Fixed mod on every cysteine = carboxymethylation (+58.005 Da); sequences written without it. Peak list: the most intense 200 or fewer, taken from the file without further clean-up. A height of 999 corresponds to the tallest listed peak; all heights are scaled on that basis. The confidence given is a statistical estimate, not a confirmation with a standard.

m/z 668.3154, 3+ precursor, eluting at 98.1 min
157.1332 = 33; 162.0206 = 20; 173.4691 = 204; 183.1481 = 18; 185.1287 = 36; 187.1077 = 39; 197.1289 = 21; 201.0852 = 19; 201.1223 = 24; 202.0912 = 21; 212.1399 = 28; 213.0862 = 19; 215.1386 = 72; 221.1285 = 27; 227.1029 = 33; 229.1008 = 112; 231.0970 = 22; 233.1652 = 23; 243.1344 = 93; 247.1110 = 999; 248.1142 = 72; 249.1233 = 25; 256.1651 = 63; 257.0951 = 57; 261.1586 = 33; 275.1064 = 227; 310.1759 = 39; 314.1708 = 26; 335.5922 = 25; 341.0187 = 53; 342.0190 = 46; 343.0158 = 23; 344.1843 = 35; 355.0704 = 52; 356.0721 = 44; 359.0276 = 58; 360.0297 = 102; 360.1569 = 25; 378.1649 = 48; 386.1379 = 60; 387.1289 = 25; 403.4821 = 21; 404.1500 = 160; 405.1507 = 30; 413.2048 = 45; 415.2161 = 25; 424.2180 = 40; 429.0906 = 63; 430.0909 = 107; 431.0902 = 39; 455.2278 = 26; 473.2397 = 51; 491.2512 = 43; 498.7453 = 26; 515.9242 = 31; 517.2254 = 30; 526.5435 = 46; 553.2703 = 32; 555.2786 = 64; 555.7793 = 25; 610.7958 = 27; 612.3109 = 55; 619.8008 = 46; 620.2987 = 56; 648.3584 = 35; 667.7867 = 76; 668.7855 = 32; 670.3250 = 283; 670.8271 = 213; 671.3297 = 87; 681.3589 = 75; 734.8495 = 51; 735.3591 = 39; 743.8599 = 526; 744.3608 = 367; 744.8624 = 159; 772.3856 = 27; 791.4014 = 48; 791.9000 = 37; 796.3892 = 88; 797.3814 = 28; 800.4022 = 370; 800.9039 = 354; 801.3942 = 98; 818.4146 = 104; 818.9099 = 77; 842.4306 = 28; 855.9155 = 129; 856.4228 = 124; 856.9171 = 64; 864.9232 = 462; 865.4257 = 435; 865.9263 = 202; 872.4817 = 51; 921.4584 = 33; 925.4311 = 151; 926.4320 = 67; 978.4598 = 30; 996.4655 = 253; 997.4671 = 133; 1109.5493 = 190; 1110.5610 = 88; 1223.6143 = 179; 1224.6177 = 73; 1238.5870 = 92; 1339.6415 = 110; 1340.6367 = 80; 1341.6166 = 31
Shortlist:
1. CLELFTELAEDKENYK, 0.99
PTMs: only the fixed ones
Molecular formula: C88H135N19O32S
Calculated mass: 2001.9241 Da
Precursor mass error: +0.1 ppm
Backbone bonds with an ion: 13 of 15
Neutral mass: 2001.924 Da
Order not shown by the fragments: K12-E13, Y15-K16
Ion assignments: 310.1759 y2, 424.2180 y3, 681.3589 y5, 796.3892 y6, 925.4311 y7, 996.4655 y8, 1109.5493 y9, 555.2786 y9++, 1238.5870 y10, 619.8008 y10++, 1339.6415 y11, 670.3250 y11++, 743.8599 y12++, 800.4022 y13++, 864.9232 y14++, 921.4584 y15++, 275.1064 b2, 404.1500 b3, 978.4598 y8-H2O, 610.7958 y10-H2O++, 734.8495 y12-H2O++, 791.4014 y13-H2O++, 855.9155 y14-H2O++, 257.0951 b2-H2O, 386.1379 b3-H2O, 247.1110 a2, 157.1332 internal LA-CO, 185.1287 internal LA, 213.0862 internal TE-H2O, 215.1386 internal LE-CO, 221.1285 internal FT-CO, 231.0970 internal TE, 233.1652 internal LF-CO, 243.1344 internal LE, 249.1233 internal FT, 261.1586 internal LF, 314.1708 internal ELA, 344.1843 internal TEL, 360.1569 internal FTE-H2O, 378.1649 internal FTE, 491.2512 internal ELFT, 248.1142 a2 isotope, 405.1507 b3 isotope, 555.7793 y9++ isotope, 620.2987 y10++ isotope, 670.8271 y11++ isotope, 671.3297 y11++ 2nd isotope, 744.3608 y12++ isotope, 744.8624 y12++ 2nd isotope, 791.9000 y13-H2O++ isotope, 800.9039 y13++ isotope, 856.4228 y14-H2O++ isotope, 856.9171 y14-H2O++ 2nd isotope, 865.4257 y14++ isotope, 865.9263 y14++ 2nd isotope, 926.4320 y7 isotope, 997.4671 y8 isotope, 1110.5610 y9 isotope, 1340.6367 y11 isotope

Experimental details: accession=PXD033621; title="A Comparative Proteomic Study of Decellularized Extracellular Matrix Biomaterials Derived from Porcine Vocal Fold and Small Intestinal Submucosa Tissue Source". The sample originates from Sus scrofa. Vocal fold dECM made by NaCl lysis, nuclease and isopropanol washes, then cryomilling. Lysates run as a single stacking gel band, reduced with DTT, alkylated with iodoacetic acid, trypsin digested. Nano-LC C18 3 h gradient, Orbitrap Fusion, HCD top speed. Conditions of this sample: material: vocal fold; treatment: decellularized. The protease here was trypsin. Mass spectrometer used: Orbitrap Fusion.